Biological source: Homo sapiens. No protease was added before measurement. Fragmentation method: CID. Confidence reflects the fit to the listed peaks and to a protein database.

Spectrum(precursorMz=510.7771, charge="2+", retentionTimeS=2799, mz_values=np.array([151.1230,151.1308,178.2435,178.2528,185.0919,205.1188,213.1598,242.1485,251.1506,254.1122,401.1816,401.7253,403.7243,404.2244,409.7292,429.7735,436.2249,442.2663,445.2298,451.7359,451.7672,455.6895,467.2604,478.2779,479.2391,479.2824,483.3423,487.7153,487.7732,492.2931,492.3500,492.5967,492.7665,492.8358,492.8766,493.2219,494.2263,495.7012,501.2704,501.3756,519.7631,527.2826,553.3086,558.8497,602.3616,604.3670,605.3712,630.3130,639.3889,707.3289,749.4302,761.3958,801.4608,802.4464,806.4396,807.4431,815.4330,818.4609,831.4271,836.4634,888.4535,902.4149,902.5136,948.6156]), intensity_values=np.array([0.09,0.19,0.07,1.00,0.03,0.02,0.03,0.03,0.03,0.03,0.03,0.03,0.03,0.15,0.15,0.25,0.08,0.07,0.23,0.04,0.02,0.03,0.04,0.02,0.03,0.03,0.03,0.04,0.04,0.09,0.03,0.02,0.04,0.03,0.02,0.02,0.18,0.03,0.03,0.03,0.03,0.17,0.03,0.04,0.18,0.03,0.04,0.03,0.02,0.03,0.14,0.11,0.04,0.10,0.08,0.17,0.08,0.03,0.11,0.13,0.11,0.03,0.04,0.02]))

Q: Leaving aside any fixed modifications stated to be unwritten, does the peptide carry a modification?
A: No, none.

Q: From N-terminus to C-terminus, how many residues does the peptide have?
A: Residue count: 9.

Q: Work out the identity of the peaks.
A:
602.3616,y_5
749.4302,y_6 +F
836.4634,y_7 +S
467.2604,y_8^2 +P
185.0919,b_2 +SP
761.3958,b_7
445.2298,b_8^2 +Q
242.1485,y_2-18
409.7292,y_7-18^2
254.1122,b_3-18
401.1816,b_4-18
436.2249,b_8-18^2

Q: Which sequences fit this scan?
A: SPSFSRVQL, 0.99

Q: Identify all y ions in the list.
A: y5, y6, y7 and y8.

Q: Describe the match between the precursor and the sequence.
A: From the calculated m/z, 510.7773, an error of -0.3 ppm follows.

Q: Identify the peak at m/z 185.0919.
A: At m/z 185.0919 the ion is b_2, which denotes the first 2 residues (SP), charge 1+.

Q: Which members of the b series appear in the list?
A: b2, b7 and b8.